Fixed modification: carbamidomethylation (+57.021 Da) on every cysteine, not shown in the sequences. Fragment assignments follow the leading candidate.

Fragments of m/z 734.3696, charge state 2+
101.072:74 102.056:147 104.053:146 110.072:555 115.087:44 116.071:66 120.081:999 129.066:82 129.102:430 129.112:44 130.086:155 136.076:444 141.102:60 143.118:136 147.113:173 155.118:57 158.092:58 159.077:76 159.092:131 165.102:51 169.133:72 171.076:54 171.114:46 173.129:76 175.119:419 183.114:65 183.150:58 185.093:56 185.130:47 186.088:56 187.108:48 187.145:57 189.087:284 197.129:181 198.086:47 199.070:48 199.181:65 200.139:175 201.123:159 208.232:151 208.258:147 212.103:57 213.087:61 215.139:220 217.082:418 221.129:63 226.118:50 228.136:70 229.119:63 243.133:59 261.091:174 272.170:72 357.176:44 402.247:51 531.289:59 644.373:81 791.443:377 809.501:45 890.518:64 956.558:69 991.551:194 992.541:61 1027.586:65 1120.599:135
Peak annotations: y1 +R (175.119); y3 +NL (402.247); y4 +E (531.289); y5 +L (644.373); y6 +F (791.443); y7 +V (890.518); y8 +T (991.551); y9 +E (1120.599); b2 +SE (217.082); y1-NH3 (158.092); b2-H2O (199.070); a2 (189.087); int LEN (357.176); Imm-E (102.056); Imm-M (104.053); Imm-F (120.081); Imm-R (129.112)
Proposed sequence: SEMETVFLENLR (high, 99%)
Modifications: none; Error: +11.7 ppm; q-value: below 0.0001; Species: Felis catus; Neutral mass: 1466.725 Da; Residues the ladder does not order: S1-E2, N10-L11

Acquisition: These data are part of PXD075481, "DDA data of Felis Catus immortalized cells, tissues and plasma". Taxon: Felis catus. Recorded for this sample: material: brain tissue; health: healthy. Protease for the digest: trypsin. Spectra were acquired by HCD fragmentation; the instrument was Q Exactive HF.